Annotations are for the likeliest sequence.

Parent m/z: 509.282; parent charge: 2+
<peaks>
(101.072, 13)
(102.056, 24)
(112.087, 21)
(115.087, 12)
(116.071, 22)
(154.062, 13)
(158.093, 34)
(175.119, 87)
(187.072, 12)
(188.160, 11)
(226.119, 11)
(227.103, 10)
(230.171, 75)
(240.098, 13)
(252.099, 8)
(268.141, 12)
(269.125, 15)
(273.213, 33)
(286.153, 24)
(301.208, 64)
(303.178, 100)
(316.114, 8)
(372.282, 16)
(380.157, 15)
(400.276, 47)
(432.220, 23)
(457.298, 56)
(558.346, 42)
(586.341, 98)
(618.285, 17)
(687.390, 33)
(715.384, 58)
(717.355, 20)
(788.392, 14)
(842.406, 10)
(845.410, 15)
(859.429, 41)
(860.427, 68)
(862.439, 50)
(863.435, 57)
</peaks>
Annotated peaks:
175.119  y1 +R
303.178  y2 +Q
432.220  y3 +E
618.285  y5 +GE
717.355  y6 +V
301.208  b1 +(+229.16)-A
400.276  b2 +V
457.298  b3 +G
586.341  b4 +E
715.384  b5 +E
158.093  y1-17
286.153  y2-17
273.213  a1
372.282  a2
558.346  a4
687.390  a5
187.072  int. GE
316.114  int. GEE
101.072  imm. Q
102.056  imm. E
112.087  imm. R-17
230.171  whole tag
Sequence: (+229.16)-AVGEEQR [high, 99%]
Modifications: a TMT 6/10/11-plex tag on the N-terminus | Formula: C39[13C]4H73N12[15N]O15 | Monoisotopic mass: 1016.5454 Da | Explained intensity: 69% | Bond coverage: 6 of 6 | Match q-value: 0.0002 | Protein match: A-kinase anchor protein 12 (Akap12, Q9WTQ5) | Position in protein: 645-651 | Protein's organism: Mus musculus | Measured neutral mass: 1016.549 Da | Residues whose order the peaks leave open: none

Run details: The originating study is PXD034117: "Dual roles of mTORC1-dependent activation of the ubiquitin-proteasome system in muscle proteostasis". The sample was sourced from Mus musculus. Recorded for this sample: material: skeletal muscle. Digestion of the proteins employed trypsin. Spectrometer: Q Exactive HF.